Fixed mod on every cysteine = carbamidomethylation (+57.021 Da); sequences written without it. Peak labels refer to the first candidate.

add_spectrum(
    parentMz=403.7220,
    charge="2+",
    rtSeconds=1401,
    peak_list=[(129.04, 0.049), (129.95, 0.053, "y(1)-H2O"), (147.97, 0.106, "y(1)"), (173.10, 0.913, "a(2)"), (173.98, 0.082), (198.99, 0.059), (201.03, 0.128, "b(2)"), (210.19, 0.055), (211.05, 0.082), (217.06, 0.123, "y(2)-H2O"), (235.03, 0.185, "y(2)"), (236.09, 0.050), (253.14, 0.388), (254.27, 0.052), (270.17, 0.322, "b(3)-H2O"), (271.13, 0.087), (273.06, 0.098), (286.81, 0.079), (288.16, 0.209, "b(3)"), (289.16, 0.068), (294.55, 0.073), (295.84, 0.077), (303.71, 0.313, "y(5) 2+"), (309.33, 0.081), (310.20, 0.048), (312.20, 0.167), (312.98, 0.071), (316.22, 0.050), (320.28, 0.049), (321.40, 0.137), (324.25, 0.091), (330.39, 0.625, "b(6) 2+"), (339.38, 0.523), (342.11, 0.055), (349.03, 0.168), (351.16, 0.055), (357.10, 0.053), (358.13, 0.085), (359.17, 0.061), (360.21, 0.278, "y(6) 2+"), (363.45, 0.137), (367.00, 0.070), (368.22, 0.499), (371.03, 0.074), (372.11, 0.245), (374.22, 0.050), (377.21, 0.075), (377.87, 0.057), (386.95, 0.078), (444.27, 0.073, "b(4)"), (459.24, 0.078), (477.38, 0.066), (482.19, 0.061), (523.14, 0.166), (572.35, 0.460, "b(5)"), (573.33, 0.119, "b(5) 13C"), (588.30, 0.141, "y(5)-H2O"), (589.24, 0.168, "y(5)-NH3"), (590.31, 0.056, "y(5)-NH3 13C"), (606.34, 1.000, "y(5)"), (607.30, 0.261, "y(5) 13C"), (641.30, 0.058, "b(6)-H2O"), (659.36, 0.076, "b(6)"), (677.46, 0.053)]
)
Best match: SLSRKSE, near certain
PTMs: none; Explained intensity: 55%; Bonds covered: 6 of 6; Taxon: Schizosaccharomyces pombe

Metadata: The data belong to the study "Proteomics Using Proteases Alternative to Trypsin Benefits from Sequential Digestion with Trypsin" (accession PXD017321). Organism: Schizosaccharomyces pombe OY26. Acquisition: CID on LTQ Orbitrap Elite. Fragment m/z values are accurate only to about 0.5.